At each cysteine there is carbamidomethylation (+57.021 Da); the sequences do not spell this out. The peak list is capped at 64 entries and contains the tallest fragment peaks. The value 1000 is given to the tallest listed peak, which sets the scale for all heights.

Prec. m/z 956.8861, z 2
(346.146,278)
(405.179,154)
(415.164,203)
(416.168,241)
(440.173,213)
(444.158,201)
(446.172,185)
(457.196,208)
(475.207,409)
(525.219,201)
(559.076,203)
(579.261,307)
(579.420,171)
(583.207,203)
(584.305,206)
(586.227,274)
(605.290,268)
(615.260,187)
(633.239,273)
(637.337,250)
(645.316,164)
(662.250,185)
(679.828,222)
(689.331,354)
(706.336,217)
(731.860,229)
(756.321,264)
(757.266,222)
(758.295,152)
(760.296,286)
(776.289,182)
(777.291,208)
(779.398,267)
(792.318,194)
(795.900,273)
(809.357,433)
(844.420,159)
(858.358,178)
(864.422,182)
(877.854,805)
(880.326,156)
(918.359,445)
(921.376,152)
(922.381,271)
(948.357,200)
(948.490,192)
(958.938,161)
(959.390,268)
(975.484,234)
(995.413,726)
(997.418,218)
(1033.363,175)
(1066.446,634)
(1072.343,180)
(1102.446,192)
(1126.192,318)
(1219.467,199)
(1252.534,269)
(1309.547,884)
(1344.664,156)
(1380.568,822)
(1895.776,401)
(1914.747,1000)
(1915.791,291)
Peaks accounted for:
* 579.261 = y5
* 809.357 = y7 +TE
* 995.413 = y9 +GE
* 1066.446 = y10 +A
* 1252.534 = y12 +DA
* 1309.547 = y13 +G
* 1380.568 = y14 +A
* 756.321 = y15^2 +M
* 877.854 = y18^2 +GEG
* 921.376 = y19^2 +S
* 776.289 = b9
* 918.359 = b11 +AA
* 792.318 = y7-NH3
* 525.219 = y10-NH3^2
* 586.227 = b7-H2O
* 758.295 = b9-H2O
* 948.357 = precursor-NH3^2
Best match: ASGEGMAGDAAGETEGSMER
ID confidence: 99%
Modified residues: none | Formula: C72H117N23O34S2 | Calculated mass: 1911.7575 Da | Error: +0.1 ppm | Explained intensity: 38% | Bond coverage: 11 of 19 | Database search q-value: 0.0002 | Protein match: Transforming acidic coiled-coil-containing protein 2 (TACC2, O95359) | Location: 1357-1376 | Species: Homo sapiens | Measured neutral mass: 1911.758 Da | Order not shown by the fragments: G3-G5, G12-E13, T14-E15, G16-R20

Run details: The material is from Homo sapiens. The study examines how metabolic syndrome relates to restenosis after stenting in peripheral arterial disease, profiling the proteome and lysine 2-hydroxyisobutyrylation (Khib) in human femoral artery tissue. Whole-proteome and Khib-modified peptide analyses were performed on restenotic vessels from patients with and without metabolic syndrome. The proteins underwent trypsin digestion. The spectra were recorded on timsTOF Pro. Fragment m/z values are singly charged equivalents where a charge could be assigned, and as recorded otherwise.